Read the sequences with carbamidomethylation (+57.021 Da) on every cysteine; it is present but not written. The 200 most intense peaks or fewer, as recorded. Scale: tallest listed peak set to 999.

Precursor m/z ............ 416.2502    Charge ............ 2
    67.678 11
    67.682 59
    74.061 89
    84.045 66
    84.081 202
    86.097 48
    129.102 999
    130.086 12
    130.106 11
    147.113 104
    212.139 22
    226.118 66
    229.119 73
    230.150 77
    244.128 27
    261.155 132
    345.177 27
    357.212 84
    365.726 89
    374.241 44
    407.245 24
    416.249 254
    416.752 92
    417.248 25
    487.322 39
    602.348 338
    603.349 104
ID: TKDLLNK
How sure: firm, 99%
PTMs: none; Error: -0.4 ppm; Intensity explained: 93%; Protein: Large ribosomal subunit protein uL4 (rplD, Q88QN4); Protein positions: 130-136; Observed mass: 830.486 Da; Residues whose order the peaks leave open: none
Peak identities: [(147.11, "y(1)"), (261.16, "y(2)"), (374.24, "y(3)"), (487.32, "y(4)"), (602.35, "y(5)"), (365.73, "y(6)^2+"), (230.15, "b(2)"), (345.18, "b(3)"), (129.10, "y(1)-H2O"), (130.09, "y(1)-NH3"), (244.13, "y(2)-NH3"), (357.21, "y(3)-NH3"), (212.14, "b(2)-H2O"), (74.06, "a(1)"), (407.25, "precursor-H2O^2+"), (416.25, "precursor^2+"), (229.12, "int(DL)"), (84.08, "immonium K-NH3"), (86.10, "immonium L/I"), (130.11, "y(1)-H2O iso1"), (416.75, "precursor^2+ iso1"), (603.35, "y(5) iso1")]

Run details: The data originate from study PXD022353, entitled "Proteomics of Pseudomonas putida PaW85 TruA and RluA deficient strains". The sample comes from Pseudomonas putida KT2440. Conditions of this sample: strain: PaW85 (KT2440 isogenic); material: whole cells; genotype: truA deletion; medium: M9 glucose + casamino acids; time: mid-log phase. The sample was digested using trypsin. What were the spectra measured on? LTQ Orbitrap XL.